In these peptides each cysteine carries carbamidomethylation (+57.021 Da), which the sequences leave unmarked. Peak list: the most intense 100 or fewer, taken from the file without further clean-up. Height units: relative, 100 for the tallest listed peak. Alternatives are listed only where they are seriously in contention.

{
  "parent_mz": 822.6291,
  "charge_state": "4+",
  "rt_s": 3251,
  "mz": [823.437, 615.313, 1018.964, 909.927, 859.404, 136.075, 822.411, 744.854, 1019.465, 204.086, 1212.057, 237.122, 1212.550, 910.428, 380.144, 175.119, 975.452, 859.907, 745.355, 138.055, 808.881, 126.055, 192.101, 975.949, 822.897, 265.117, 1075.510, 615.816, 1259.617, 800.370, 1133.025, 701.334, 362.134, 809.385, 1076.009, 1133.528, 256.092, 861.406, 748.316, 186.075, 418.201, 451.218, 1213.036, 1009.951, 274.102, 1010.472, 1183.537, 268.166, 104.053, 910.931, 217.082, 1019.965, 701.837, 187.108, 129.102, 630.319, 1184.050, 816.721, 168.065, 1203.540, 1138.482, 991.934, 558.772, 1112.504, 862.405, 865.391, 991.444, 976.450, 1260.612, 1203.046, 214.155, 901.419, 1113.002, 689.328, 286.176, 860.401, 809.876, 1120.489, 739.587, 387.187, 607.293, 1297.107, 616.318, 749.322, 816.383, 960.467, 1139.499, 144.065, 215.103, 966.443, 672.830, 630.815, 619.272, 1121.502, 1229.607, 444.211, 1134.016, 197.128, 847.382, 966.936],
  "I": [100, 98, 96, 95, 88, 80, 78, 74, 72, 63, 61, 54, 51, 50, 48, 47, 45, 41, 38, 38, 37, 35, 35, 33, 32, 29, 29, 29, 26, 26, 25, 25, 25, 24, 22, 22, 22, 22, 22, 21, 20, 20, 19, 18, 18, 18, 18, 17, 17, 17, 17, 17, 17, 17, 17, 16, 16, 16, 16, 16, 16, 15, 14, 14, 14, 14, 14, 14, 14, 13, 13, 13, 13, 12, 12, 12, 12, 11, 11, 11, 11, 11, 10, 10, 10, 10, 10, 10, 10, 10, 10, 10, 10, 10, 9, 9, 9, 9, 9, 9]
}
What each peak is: M immonium 104.05, Y immonium 136.08, y1+ 175.12, int. DV-CO 187.11, int. DV 215.10, int. TD 217.08, a2+ 237.12, int. DTG-H2O 256.09, b2+ 265.12, int. DTG 274.10, b3-H2O+ 362.13, b3+ 380.14, int. DTGL 387.19, y3+ 418.20, y9++ 558.77, y10++ 615.31, y10++ isotope 615.82, y10++ 2nd isotope 616.32, y11++ 672.83, y5+ 689.33, y12++ 701.33, y12++ isotope 701.84, y13++ 744.85, y13++ isotope 745.36, y14-NH3++ 800.37, y14++ 808.88, y14++ isotope 809.39, y14++ 2nd isotope 809.88, b8-H2O+ 847.38, y15++ 859.40, y15++ isotope 859.91, y15++ 2nd isotope 860.40, b8+ 865.39, y16-NH3++ 901.42, y16++ 909.93, y16++ isotope 910.43, y16++ 2nd isotope 910.93, y17-H2O++ 966.44, y17-H2O++ isotope 966.94, y17++ 975.45, y17++ isotope 975.95, y17++ 2nd isotope 976.45, y18-H2O++ 1009.95, y18++ 1018.96, y18++ isotope 1019.47, y18++ 2nd isotope 1019.97, y19++ 1075.51, y19++ isotope 1076.01, b11-H2O+ 1120.49, b11-H2O+ isotope 1121.50, y20++ 1133.03, y20++ isotope 1133.53, y20++ 2nd isotope 1134.02, b11+ 1138.48, b11+ isotope 1139.50, y21++ 1183.54, y21++ isotope 1184.05, y22-H2O++ 1203.05, y22-H2O++ isotope 1203.54, y22++ 1212.06, y22++ isotope 1212.55, y22++ 2nd isotope 1213.04, y10+ 1229.61, y24++ 1297.11
Likeliest peptide: YTDVDTGLGTDLSMTTQSGDLPSKDRDQDR, 0.99
PTMs: none | Mass error: -0.7 ppm | Intensity explained: 70% | Cleavages seen: 20 of 29 | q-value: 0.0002 | Measured neutral mass: 3286.487 Da | Stretches of unproven order: Y1-T2, V4-T6, G7-L8, P22-D25, R26-D27, Q28-D29

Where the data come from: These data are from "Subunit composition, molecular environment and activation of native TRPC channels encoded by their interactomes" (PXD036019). Species in the dataset: Mus musculus and Rattus norvegicus. The sample: material: brain plasma membrane-enriched fraction; genotype: TRPC1 knockout; treatment: affinity purification with anti-TRPC1 antibodies (1A+1B); extract: solubilised in ComplexioLyte CL-91. The protease used was trypsin.